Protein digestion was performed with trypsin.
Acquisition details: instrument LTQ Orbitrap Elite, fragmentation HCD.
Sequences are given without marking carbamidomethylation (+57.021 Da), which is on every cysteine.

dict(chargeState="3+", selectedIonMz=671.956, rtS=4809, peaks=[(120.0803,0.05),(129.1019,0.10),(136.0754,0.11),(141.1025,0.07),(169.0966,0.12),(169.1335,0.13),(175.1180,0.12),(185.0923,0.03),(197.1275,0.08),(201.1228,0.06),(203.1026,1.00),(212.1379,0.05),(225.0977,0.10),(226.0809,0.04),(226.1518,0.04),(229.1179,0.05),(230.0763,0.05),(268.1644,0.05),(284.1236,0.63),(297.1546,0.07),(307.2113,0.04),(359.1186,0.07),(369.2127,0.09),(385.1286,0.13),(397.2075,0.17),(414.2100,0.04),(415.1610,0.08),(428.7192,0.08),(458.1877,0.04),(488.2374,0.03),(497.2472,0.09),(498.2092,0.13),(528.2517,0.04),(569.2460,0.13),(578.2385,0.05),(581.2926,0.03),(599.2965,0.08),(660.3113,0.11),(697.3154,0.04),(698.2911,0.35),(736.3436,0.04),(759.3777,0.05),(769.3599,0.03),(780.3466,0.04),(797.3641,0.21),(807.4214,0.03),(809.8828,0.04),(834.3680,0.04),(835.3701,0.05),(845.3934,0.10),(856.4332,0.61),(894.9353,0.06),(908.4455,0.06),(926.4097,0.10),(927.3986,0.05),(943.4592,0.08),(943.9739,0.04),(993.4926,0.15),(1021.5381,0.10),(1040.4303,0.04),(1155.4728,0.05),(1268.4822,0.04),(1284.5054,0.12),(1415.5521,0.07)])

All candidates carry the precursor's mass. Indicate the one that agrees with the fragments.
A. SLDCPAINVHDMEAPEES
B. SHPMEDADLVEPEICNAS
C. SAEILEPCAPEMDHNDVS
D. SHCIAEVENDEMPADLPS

D
b and y ions that find a matching peak: 1 for A, 1 for B, 0 for C and 14 for D.

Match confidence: 99%
Assignments: 203.1026 -> y2+; 284.1236 -> PAD internal; 698.2911 -> b6+; 797.3641 -> b7+; 397.2075 -> PADL internal; 498.2092 -> b4+; 385.1286 -> b3+; 569.2460 -> b5+; 1284.5054 -> b11+; 225.0977 -> b2+; 926.4097 -> b8+; 599.2965 -> y6+; 415.1610 -> MPAD internal; 359.1186 -> END internal; 1415.5521 -> b12+; 1155.4728 -> b10+; 578.2385 -> b10++; 1040.4303 -> b9+; 458.1877 -> VEND internal; 185.0923 -> y2-H2O+; 581.2926 -> y6-H2O+; 769.3599 -> a7+